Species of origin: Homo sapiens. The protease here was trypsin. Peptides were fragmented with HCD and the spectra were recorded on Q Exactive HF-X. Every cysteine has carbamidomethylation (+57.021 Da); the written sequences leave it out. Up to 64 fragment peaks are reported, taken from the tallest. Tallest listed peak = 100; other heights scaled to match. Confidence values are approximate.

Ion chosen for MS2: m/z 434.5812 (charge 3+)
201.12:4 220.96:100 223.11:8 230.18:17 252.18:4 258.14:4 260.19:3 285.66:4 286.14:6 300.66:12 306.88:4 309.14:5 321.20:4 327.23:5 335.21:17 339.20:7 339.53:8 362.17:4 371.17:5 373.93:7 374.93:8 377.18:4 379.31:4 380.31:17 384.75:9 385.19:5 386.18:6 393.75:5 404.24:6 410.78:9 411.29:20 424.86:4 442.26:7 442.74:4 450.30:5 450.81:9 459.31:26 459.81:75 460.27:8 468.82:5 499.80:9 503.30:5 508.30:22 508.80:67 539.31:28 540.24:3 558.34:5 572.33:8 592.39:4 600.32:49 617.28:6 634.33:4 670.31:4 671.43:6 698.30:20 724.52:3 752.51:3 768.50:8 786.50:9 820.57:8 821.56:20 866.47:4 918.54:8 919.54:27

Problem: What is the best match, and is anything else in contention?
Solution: GEVPPK[+4.0251]ET[+79.9663]PK[+4.0251]K[+4.0251] [confident, 99%]

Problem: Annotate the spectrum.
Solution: {"258.14": "a3", "286.14": "b3", "327.23": "internal-PPK[+4.0251]", "339.53": "y8+++", "380.31": "y3", "411.29": "y7-H3PO4++", "459.81": "y8-H3PO4++", "499.80": "y8-H2O++", "508.80": "y8++", "540.24": "internal-PK[+4.0251]ET[+79.9663]", "558.34": "y9++", "592.39": "y5-H3PO4", "724.52": "y6-H3PO4", "821.56": "y7-H3PO4", "919.54": "y7"}